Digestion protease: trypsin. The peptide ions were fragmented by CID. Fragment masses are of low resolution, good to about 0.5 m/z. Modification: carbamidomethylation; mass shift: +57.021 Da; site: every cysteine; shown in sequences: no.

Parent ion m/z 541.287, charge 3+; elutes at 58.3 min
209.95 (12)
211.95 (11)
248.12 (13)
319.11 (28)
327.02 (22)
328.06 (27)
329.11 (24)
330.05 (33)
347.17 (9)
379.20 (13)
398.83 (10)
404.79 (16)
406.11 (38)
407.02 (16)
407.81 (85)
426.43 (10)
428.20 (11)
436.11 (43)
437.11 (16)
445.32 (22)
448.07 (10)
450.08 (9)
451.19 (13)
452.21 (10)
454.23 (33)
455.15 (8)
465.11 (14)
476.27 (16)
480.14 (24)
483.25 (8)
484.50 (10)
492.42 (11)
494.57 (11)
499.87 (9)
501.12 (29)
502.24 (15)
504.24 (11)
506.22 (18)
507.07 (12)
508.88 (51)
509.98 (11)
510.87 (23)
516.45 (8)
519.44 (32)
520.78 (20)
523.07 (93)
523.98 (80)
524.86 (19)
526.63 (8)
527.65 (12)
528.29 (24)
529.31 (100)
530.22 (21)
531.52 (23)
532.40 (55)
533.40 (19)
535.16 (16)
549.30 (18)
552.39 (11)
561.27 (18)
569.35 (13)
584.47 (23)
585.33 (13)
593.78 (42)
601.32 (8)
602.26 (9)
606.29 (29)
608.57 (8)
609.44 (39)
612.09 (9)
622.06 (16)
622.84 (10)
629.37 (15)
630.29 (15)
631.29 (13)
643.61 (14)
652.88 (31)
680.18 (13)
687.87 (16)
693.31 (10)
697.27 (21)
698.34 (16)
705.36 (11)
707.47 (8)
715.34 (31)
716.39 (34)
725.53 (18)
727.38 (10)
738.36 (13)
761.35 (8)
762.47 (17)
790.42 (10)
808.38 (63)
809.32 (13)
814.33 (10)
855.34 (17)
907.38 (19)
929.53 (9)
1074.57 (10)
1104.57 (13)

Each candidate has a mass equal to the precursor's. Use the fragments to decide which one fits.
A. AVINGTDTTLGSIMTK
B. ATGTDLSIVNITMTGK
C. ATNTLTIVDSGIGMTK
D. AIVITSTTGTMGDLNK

ATNTLTIVDSGIGMTK, choice C.

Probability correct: 99%
Identified fragments:
* 248.12 = y2
* 379.20 = y3
* 404.79 = y8^2
* 407.81 = b8^2
* 436.11 = y4
* 437.11 = y4 M+1
* 454.23 = y9^2
* 483.25 = b5-H2O
* 508.88 = b10^2
* 510.87 = y10^2
* 549.30 = y5
* 561.27 = y11^2
* 593.78 = b12^2
* 602.26 = b6
* 606.29 = y6
* 687.87 = b14^2
* 693.31 = y7
* 715.34 = b7
* 725.53 = y14^2
* 738.36 = b15^2
* 808.38 = y8
* 809.32 = y8 M+1
* 814.33 = b8
* 907.38 = y9
* 929.53 = b9